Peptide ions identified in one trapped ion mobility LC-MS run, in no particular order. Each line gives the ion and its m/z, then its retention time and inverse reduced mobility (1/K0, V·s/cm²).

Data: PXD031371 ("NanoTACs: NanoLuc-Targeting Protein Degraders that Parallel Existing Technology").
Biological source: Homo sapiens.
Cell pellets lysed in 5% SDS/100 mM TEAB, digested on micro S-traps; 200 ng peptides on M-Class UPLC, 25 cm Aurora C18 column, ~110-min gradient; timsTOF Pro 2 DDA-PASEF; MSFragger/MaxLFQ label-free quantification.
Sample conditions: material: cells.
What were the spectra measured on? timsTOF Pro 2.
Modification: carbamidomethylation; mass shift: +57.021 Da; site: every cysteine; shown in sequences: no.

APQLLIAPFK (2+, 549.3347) RT 87.8 min; 1/K0 = 0.858
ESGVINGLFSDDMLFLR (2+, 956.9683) RT 111.9 min; 1/K0 = 1.133
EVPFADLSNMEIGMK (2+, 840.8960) RT 99.2 min; 1/K0 = 1.060
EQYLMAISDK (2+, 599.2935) RT 66.0 min; 1/K0 = 0.899
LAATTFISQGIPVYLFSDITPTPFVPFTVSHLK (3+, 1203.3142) RT 117.6 min; 1/K0 = 1.149
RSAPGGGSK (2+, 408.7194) RT 5.9 min; 1/K0 = 0.742
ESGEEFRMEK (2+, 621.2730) RT 37.4 min; 1/K0 = 0.898
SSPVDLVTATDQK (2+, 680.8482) RT 63.5 min; 1/K0 = 0.945
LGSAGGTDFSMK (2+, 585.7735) RT 52.2 min; 1/K0 = 0.856
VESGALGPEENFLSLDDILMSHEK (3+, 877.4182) RT 106.8 min; 1/K0 = 1.060
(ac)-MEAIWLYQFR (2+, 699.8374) RT 115.4 min; 1/K0 = 0.995
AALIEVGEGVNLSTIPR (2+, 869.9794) RT 94.0 min; 1/K0 = 1.168
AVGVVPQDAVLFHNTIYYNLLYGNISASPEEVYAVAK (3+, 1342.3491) RT 111.4 min; 1/K0 = 1.180
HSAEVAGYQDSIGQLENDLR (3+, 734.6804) RT 87.3 min; 1/K0 = 0.868
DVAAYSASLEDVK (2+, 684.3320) RT 71.6 min; 1/K0 = 0.967
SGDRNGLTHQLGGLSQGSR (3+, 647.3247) RT 44.9 min; 1/K0 = 0.838
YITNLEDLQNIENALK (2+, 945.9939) RT 103.3 min; 1/K0 = 1.098